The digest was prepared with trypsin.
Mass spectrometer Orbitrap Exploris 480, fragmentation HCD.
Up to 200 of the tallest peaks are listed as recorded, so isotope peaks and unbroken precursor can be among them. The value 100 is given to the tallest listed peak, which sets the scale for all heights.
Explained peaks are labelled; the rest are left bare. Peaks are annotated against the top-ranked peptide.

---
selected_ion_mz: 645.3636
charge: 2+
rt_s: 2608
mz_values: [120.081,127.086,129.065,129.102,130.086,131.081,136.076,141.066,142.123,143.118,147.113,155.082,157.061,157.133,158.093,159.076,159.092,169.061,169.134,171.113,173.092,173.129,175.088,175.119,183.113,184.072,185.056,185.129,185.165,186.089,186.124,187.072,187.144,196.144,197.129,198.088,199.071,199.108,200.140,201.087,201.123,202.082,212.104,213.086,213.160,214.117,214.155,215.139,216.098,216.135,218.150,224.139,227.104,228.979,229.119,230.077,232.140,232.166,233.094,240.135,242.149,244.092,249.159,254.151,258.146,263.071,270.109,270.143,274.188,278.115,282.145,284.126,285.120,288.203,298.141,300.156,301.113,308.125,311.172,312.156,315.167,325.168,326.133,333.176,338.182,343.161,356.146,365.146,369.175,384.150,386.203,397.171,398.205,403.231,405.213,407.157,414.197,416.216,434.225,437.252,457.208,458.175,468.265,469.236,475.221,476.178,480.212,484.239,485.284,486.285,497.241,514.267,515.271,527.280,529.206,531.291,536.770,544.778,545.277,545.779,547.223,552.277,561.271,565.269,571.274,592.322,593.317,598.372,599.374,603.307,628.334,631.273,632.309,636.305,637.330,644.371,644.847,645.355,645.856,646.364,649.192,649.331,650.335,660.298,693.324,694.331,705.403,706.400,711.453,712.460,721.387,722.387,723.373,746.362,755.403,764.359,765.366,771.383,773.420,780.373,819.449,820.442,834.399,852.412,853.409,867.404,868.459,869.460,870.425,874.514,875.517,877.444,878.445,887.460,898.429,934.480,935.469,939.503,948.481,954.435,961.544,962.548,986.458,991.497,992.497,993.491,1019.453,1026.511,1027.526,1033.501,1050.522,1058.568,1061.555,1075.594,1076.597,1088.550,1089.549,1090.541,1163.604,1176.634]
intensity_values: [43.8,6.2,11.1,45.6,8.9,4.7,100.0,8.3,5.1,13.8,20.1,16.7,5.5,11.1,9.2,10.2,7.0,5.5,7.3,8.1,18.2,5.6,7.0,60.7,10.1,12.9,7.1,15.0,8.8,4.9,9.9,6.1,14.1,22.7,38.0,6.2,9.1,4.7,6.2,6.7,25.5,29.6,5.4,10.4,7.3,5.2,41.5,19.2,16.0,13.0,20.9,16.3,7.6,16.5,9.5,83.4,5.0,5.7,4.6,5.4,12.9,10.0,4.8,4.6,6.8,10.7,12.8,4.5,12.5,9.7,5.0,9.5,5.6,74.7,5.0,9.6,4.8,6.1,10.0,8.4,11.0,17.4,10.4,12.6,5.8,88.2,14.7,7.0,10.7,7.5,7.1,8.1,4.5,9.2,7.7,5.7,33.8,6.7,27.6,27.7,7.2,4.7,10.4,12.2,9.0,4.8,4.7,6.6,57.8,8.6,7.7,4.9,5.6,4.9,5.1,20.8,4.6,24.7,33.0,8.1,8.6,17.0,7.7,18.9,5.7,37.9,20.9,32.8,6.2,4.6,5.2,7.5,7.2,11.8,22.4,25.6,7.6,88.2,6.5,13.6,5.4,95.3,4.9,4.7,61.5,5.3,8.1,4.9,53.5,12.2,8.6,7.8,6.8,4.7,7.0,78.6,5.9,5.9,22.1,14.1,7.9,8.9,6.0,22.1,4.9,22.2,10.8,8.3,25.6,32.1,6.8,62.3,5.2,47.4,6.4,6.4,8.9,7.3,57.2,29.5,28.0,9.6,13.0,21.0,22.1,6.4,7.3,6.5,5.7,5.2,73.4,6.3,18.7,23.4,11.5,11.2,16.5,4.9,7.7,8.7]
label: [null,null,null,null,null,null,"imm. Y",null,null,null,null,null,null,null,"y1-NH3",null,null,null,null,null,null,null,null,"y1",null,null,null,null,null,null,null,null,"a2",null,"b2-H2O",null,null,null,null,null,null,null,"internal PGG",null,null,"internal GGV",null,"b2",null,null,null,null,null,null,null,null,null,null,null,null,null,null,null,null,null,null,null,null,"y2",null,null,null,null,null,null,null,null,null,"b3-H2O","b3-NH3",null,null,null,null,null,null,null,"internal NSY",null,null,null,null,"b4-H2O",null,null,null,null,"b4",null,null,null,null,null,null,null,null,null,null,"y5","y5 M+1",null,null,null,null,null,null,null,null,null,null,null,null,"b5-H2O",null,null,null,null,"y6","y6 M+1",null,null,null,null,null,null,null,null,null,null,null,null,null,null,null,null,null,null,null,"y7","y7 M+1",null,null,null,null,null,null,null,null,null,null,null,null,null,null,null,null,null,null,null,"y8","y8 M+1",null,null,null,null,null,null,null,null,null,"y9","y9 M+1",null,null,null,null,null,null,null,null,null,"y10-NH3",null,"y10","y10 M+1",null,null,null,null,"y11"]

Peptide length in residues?
Length: 12 residues.

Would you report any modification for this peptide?
Modifications to report: none.

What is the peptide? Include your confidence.
ITNSYILPGGVR, probability 99%
Looks chimeric with: EGISKPEEISSMPDVYR, charge 3, m/z 646.32; its peaks: 187.072 [b2] | 300.156 [b3] | 338.182 [y2] | 437.252 [y3] | 552.277 [y4] | 649.331 [y5] | 780.373 [y6] | 867.404 [y7] | 870.425 [b8] | 954.435 [y8]